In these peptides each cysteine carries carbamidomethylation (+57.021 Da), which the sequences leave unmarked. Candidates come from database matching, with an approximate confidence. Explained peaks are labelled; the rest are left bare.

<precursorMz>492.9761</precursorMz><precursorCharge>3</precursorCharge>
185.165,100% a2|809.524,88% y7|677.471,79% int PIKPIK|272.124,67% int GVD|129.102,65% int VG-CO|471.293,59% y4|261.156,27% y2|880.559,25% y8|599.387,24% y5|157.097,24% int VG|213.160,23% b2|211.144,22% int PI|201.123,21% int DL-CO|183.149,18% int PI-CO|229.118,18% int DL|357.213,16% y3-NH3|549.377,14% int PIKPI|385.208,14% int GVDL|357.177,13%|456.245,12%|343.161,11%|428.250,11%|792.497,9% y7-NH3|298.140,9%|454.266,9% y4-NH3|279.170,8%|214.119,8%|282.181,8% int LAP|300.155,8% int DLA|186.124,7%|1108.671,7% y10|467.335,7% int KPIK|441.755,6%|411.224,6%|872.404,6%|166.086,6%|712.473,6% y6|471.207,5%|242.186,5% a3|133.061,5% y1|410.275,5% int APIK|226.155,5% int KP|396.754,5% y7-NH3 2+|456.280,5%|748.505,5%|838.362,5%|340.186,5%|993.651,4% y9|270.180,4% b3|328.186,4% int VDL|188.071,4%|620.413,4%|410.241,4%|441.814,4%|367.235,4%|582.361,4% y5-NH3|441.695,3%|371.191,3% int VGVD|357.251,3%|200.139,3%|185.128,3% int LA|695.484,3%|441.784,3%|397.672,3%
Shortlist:
1) IVGVDLAPIKPIKN: 99%
PTMs: none
Precursor error: -0.7 ppm
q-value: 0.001
From protein: Putative rRNA methyltransferase (CELE_H06I04.3, Q9N5N9)
Species: Caenorhabditis elegans
Neutral mass: 1475.906 Da
Cleavage: one end was not made by the enzyme

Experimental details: Organism of origin: Caenorhabditis elegans. The sample: strain: syp-4::ha(ie29); gfp::cosa-1(meIs8); genotype: HA-tagged SYP-4, GFP-tagged COSA-1; material: meiotic nuclei from germline; time: young adult (48 hours after L1); medium: peptone-enriched nematode growth medium with E. coli OP50; treatment: bait: anti-HA antibody (SYP-4::HA); extract: anti-HA immunoprecipitation, in-gel digestion. Cleaved with chymotrypsin.